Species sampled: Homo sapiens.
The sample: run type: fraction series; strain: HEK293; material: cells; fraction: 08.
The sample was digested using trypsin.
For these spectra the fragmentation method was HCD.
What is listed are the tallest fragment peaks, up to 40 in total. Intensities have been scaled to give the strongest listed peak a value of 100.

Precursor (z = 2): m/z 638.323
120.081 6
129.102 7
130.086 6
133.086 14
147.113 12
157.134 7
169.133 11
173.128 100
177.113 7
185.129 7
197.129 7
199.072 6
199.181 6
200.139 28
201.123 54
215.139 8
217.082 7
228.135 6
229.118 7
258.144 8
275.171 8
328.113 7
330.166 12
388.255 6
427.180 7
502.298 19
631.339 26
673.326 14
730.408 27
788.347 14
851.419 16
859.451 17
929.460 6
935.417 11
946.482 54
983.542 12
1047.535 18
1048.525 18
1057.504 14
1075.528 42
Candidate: SLESQ(+0.98)VENLQK
Estimated confidence: 99%
Could also be: none in contention
Modified residues: deamidation on Q5
Protein match: Nucleoprotein TPR (TPR, P12270)
Protein positions: 1492-1502
Protein's organism: Homo sapiens
Residues the ladder does not order: S1-L2
Peak identities:
m/z 129.102: y1-18
m/z 130.086: y1-17
m/z 147.113: y1
m/z 173.128: a2
m/z 199.072: internal ES-18
m/z 200.139: internal NL-28
m/z 201.123: b2
m/z 217.082: internal ES
m/z 228.135: internal NL
m/z 229.118: internal Q(+0.98)V
m/z 258.144: y2-17
m/z 275.171: y2
m/z 330.166: b3
m/z 388.255: y3
m/z 502.298: y4
m/z 631.339: y5
m/z 730.408: y6
m/z 859.451: y7
m/z 929.460: y8-17
m/z 946.482: y8
m/z 1075.528: y9